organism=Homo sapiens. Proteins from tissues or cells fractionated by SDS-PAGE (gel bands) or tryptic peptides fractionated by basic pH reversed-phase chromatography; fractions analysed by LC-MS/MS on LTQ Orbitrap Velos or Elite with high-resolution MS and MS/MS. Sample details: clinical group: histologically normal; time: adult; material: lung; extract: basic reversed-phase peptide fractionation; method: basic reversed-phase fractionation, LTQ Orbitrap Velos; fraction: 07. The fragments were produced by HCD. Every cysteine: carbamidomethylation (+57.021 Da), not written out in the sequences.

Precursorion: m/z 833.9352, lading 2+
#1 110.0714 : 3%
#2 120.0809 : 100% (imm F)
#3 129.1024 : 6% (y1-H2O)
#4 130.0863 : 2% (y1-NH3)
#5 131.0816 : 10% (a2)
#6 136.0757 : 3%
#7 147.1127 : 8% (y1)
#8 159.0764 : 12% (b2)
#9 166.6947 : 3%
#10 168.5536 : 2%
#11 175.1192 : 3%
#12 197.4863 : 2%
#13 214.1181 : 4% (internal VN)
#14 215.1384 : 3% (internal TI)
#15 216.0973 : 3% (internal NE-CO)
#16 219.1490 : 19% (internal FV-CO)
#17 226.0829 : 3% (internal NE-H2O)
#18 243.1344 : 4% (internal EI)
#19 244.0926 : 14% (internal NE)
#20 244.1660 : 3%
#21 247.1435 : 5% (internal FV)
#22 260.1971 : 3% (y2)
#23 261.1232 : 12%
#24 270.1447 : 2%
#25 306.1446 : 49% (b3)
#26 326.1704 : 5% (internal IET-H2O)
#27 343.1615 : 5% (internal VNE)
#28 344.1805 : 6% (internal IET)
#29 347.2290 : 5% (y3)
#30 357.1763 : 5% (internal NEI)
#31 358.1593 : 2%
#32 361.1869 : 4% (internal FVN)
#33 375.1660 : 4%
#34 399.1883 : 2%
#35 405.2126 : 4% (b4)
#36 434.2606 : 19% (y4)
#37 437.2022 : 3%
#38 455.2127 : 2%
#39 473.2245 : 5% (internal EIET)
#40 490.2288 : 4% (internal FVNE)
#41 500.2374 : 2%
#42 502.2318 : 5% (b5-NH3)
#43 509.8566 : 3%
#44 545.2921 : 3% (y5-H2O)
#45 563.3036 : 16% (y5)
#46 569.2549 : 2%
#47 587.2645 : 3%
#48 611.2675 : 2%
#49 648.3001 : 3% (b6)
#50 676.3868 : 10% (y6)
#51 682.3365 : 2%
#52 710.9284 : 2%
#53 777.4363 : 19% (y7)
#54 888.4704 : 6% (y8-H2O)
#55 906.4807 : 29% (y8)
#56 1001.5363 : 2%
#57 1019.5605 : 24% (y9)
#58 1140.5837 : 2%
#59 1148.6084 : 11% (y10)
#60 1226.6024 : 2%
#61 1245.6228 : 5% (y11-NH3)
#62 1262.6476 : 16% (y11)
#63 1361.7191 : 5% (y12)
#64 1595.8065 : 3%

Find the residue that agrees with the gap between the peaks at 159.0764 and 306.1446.
The gap is 147.0682, which matches phenylalanine (F), residue mass 147.0684.

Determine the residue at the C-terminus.
Lysine, i.e. K.

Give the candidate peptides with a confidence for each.
SAFVNEIETIESSLK [99%]

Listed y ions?
y1, y2, y3, y4, y5, y6, y7, y8, y9, y10, y11 and y12.

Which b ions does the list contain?
b2, b3, b4 and b6.

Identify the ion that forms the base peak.
The peak at m/z 120.0809 comes from imm F, that is, the immonium ion of phenylalanine.

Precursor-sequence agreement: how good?
The calculated m/z comes out at 833.9303, for an error of +5.8 ppm.